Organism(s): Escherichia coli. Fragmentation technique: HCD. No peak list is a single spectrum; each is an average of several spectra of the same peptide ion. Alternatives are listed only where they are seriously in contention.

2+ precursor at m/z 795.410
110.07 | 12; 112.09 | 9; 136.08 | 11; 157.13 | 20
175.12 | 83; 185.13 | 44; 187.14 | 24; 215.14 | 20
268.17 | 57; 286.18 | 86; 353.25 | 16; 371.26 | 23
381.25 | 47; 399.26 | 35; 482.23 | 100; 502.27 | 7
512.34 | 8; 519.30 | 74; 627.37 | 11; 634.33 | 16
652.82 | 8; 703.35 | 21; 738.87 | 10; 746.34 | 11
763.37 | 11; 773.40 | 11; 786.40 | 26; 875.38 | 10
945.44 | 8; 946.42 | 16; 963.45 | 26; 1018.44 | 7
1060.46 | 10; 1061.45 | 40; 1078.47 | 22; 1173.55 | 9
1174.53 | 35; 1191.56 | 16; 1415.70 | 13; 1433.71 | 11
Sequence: LATIIDAEEDSTRR [confident, 99%]
Formula: C65H112N20O26; Intensity explained: 93%; Cleavages seen: 10 of 13; Protein match: Enterobactin synthase component F (entF, P11454); Protein positions: 1038-1051; Order not fixed by the main ion series: A7-E8, S11-R13
Fragment assignments:
- 482.23: y8^2+
- 286.18: b3
- 175.12: y1
- 519.30: y4
- 268.17: b3-H2O
- 381.25: b4-H2O
- 185.13: b2
- 1061.45: y9-NH3
- 399.26: b4
- 1174.53: y10-NH3
- 786.40: parent-H2O^2+
- 963.45: y8
- 187.14: TI-CO internal
- 371.26: a4
- 1078.47: y9
- 703.35: y12^2+
- 157.13: a2
- 215.14: TI internal
- 946.42: y8-NH3
- 1191.56: y10
- 634.33: y5
- 1415.70: b13
- 763.37: y6
- 746.34: y6-NH3
- 627.37: b6
- 875.38: y7-NH3
- 1060.46: y9-H2O
- 738.87: y13^2+
- 112.09: imm R-NH3
- 1173.55: y10-H2O
- 945.44: y8-H2O
- 512.34: b5
- 652.82: y11^2+
- 502.27: y4-NH3